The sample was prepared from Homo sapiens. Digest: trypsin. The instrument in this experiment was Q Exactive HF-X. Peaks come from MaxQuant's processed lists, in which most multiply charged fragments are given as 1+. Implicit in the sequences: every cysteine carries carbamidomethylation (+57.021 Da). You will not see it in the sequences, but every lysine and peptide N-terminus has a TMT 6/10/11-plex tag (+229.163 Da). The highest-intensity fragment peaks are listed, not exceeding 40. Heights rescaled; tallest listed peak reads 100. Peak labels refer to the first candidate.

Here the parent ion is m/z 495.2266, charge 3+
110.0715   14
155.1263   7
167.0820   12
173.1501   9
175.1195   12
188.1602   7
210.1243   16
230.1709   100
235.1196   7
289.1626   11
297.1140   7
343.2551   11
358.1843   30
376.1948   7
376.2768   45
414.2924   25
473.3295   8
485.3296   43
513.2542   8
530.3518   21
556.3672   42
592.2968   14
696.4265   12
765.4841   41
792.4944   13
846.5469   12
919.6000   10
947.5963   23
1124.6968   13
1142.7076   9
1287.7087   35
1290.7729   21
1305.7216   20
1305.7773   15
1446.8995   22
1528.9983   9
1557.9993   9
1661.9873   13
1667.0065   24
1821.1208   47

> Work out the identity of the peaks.
175.1195 -> y1 +R, 289.1626 -> y3 +GG, 297.1140 -> y5++ +HS[Phospho], 343.2551 -> b1 +L, 414.2924 -> b2 +A, 485.3296 -> b3 +A, 556.3672 -> b4 +A, 358.1843 -> y4-H3PO4, 592.2968 -> y6-H3PO4, 696.4265 -> b6-H3PO4, 110.0715 -> H immonium, 230.1709 -> tag ion

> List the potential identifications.
LAAAAS[Phospho]PHS[Phospho]GGR (prob. 0.99)

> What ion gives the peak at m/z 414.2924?
The peak at m/z 414.2924 belongs to b2, i.e. the first 2 residues (LA), charge 1+.

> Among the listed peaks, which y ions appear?
y1, y3 and y5.

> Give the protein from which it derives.
Pericentrin (PCNT, O95613), residues 3269 to 3280.